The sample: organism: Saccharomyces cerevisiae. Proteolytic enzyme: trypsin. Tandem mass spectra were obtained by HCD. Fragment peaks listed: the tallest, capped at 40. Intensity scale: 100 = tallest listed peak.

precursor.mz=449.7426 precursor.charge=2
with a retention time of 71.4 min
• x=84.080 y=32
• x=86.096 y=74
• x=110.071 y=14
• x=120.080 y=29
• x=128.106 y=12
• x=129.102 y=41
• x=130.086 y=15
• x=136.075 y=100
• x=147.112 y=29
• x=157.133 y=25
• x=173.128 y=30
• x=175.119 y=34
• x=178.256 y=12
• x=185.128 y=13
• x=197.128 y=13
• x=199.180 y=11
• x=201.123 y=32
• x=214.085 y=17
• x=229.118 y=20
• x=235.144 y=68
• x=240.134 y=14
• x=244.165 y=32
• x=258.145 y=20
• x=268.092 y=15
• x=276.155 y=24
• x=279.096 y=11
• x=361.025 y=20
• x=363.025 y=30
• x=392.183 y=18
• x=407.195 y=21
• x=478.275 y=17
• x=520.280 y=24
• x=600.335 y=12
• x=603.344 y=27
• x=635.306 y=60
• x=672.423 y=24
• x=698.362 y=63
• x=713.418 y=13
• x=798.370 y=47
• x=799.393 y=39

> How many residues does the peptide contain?
The peptide has 8 residues.

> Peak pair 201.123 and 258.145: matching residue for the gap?
Gap: 57.022 | Match: glycine (G) | Residue mass: 57.021

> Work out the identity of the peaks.
175.12 → y1 +R
478.28 → y4 +VGF
698.36 → y6 +GY
201.12 → b2 +VT
258.15 → b3 +G
520.28 → b5 +YV
240.13 → b3-18
173.13 → a2
120.08 → Imm-F
136.08 → Imm-Y

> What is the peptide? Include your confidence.
VTGYVGFR - secure, 98%

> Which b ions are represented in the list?
b2, b3 and b5.

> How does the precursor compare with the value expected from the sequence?
From the calculated m/z, 449.7427, an error of -0.2 ppm follows.

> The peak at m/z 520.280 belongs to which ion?
The peak at m/z 520.280 belongs to b5, i.e. the first 5 residues (VTGYV), charge 1+.